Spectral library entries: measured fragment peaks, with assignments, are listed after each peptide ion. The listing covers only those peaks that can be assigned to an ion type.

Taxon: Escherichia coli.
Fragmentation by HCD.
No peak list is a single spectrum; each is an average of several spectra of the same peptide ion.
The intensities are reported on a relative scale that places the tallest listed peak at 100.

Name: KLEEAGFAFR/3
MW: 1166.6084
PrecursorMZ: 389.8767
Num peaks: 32
84.05 5 imm. E-H2O
84.08 38 imm. K-NH3
86.10 34 imm. L/I
101.11 2 a1
102.06 6 imm. E
112.09 2 imm. R-NH3
120.08 100 imm. F
158.09 6 y1-NH3
175.12 27 y1
177.10 12 GF-CO internal
197.12 2 y3^2
205.10 3 GF internal
215.14 3 LE-CO internal
242.19 3 b2
243.14 3 LE internal
270.65 3 y4^2
305.16 7 y2-NH3
322.19 27 y2
353.22 3 b3-H2O
371.23 4 b3
376.20 3 y3-NH3
387.15 2 EEAG internal
393.23 56 y3
482.27 4 b4-H2O
500.28 12 b4
540.30 13 y4
571.31 3 b5
597.32 15 y5
600.34 2 a6
610.32 5 b6-H2O
628.33 9 b6
775.40 2 b7
How sure: 99%

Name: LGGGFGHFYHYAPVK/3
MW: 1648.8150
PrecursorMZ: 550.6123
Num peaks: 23
110.07 100 imm. H
120.08 92 imm. F
129.10 69 y1-H2O
130.09 61 y1-NH3
136.08 90 imm. Y
141.10 11 AP-CO internal
143.12 31 a2
147.11 100 y1
167.09 11 GH-CO internal
169.10 18 AP internal
169.13 72 PV-CO internal
171.11 37 b2
195.09 15 GH internal
197.13 41 PV internal
228.13 11 b3
246.18 30 y2
343.23 90 y3
372.17 10 HYA internal
414.27 32 y4
464.19 13 YHY internal
577.34 12 y5
714.40 12 y6
1024.53 12 y8
How sure: 99%